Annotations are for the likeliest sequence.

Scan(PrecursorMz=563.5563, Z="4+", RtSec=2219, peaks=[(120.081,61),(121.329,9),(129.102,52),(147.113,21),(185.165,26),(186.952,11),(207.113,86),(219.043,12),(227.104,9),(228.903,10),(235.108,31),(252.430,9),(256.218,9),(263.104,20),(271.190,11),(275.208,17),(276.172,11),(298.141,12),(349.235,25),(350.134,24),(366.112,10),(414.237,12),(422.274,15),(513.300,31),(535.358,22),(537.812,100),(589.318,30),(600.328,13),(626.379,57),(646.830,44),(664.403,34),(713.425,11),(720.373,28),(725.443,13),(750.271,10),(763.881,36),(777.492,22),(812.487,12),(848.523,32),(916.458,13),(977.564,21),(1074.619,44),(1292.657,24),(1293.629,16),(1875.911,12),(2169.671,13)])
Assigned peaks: 147.113 [y1 +K], 275.208 [y2 +K], 422.274 [y3 +F], 535.358 [y4 +I], 664.403 [y5 +E], 777.492 [y6 +L], 848.523 [y7 +A], 977.564 [y8 +E], 1074.619 [y9 +P], 537.812 [y9²⁺], 589.318 [y10²⁺ +C], 1292.657 [y11 +D], 646.830 [y11²⁺], 720.373 [y12²⁺ +F], 763.881 [y13²⁺ +S], 626.379 [b6], 812.487 [b8 +VS], 129.102 [y1-H2O], 185.165 [a2], 207.113 [internal SF-CO], 219.043 [internal DC], 227.104 [internal PE], 235.108 [internal SF], 263.104 [internal FD], 276.172 [internal FK], 298.141 [internal PEA], 350.134 [internal SFD], 366.112 [internal FDC], 414.237 [internal KEVG], 120.081 [imm(F)]
Possible sequences:
1) VLKEVGVSFDCPEALEIFKK, 99%
Mods: none; Chemical formula: C104H167N23O30S; Intensity explained: 81%

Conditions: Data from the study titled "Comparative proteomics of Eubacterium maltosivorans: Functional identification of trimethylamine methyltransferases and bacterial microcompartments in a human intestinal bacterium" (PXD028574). The sample was obtained from Eubacterium maltosivorans. Conditions of this sample: material: cells; medium: basal medium with 2.5 g/L peptone and 2.5 g/L yeast extract; treatment: betaine; dose: 20 mM; time: late exponential phase. Protease used: trypsin. Fragment spectra were generated by HCD and measured on Orbitrap Exploris 480.